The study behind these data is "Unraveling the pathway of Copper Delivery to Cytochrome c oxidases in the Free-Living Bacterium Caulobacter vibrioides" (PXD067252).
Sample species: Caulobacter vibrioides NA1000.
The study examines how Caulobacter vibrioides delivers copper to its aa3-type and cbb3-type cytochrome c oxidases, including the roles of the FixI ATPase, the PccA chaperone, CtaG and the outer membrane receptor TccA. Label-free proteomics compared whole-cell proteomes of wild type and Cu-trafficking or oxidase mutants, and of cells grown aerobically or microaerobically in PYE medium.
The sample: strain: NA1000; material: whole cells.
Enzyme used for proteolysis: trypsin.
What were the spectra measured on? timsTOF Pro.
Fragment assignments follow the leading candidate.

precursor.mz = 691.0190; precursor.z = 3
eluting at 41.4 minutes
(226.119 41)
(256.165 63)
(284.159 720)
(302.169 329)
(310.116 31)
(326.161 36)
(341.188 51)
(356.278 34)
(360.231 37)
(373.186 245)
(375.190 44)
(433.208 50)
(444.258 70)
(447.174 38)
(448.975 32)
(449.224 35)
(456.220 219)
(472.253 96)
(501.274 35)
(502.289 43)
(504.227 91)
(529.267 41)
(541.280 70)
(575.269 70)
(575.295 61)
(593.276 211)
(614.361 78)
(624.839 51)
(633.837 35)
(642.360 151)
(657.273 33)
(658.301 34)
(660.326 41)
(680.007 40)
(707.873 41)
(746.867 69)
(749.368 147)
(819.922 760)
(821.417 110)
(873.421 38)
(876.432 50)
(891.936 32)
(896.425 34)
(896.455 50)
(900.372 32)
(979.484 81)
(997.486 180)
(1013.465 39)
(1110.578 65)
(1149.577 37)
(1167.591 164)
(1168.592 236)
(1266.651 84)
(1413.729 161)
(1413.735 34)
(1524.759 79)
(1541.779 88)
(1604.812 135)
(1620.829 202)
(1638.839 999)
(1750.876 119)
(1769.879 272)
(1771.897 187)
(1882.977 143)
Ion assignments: y15 (1638.839) | y15^2 (819.922) | b3-H2O (284.159) | b3 (302.169) | y16 (1769.879) | internal PQF (373.186) | y11 13C (1168.592) | y4 (456.220) | y5 (593.276) | y15-H2O (1620.829) | y9 (997.486) | y11 (1167.591) | y13 (1413.729) | internal PQFVGL (642.360) | y7 (749.368) | y17 (1882.977) | internal PQFV (472.253) | internal MPQF (504.227) | y14 (1541.779) | y12 (1266.651) | y9-H2O (979.484) | y14-NH3 (1524.759) | y10 (1110.578) | y11-H2O^2 (575.295) | y3 (341.188) | y12-H2O^2 (624.839) | b4 (433.208) | y16-H2O^2 (876.432) | y7^2 (375.190) | internal PQ (226.119) | internal HN[Deamidated]GH (447.174) | y11-H2O (1149.577) | y12^2 (633.837) | y8 (896.425) | internal HN[Deamidated]G (310.116)
Peptide call: STIMPQFVGLTFGVHN[Deamidated]GHK
Reliability: 0.98
Other possibilities: none in contention
Mods: deamidation on N16 | Molecular formula: C94H143N25O26S | Matched intensity: 79% | Cleavages seen: 14 of 18 | Protein's organism: Caulobacter vibrioides | Observed mass: 2070.035 Da | Order not fixed by the main ion series: S1-T2, G13-V14, G17-K19